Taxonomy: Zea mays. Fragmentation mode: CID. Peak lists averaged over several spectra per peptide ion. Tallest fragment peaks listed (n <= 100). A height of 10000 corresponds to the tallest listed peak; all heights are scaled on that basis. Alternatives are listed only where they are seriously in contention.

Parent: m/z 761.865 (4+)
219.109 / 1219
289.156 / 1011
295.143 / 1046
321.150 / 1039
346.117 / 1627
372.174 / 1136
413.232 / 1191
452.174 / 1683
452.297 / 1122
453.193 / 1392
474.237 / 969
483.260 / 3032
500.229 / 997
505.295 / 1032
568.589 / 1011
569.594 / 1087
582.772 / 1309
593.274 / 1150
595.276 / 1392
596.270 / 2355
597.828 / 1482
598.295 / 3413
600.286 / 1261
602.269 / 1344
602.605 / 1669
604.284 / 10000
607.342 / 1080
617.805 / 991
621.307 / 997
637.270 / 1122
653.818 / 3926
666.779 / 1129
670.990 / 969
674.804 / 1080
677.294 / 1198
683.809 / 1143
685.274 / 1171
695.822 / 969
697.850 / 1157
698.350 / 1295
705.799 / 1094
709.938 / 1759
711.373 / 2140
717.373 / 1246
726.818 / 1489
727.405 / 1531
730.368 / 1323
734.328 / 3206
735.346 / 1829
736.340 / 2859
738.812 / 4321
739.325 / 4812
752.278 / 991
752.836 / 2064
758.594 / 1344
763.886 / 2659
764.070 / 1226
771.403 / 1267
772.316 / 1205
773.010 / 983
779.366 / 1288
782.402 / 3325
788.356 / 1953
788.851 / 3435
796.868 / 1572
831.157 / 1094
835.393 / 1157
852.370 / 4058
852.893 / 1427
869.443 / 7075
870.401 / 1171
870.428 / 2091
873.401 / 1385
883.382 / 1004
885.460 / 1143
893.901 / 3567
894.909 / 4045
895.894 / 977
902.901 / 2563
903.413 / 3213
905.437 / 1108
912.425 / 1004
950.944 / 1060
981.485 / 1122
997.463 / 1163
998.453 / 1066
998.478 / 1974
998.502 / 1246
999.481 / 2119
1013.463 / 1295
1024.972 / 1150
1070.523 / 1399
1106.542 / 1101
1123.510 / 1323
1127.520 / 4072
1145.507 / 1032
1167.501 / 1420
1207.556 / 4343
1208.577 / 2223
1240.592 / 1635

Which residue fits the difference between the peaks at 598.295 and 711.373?
It works out to 113.078, which fits leucine or isoleucine (L/I) (residue mass 113.084).

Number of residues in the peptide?
Residue count: 27.

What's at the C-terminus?
K (lysine).

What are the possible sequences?
HEDAMVSINHVDQVQTIEESAIDQAHK (almost certain, 99%)

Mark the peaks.
346.117	int EES
372.174	int IEE
452.174	int DQAH
483.260	y4
568.589	b15+++
598.295	y5
602.269	b16+++
602.605	b16+++ isotope
674.804	b12++
711.373	y6
726.818	y13-NH3++
735.346	y13++
738.812	b13++
739.325	b13++ isotope
752.278	b7-H2O
779.366	b14-H2O++
782.402	y7
788.356	b14++
788.851	b14++ isotope
852.370	b15++
869.443	y8
883.382	b8
893.901	b16-H2O++
902.901	b16++
903.413	b16++ isotope
950.944	b17-NH3++
981.485	y9-NH3
997.463	b9
998.453	b9 isotope
998.502	y9
1123.510	b20-NH3++
1127.520	y10
1167.501	b21++
1240.592	y11

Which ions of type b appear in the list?
b8, b9, b12, b13, b14, b15, b16 and b21.

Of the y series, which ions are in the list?
y4, y5, y6, y7, y8, y9, y10, y11 and y13.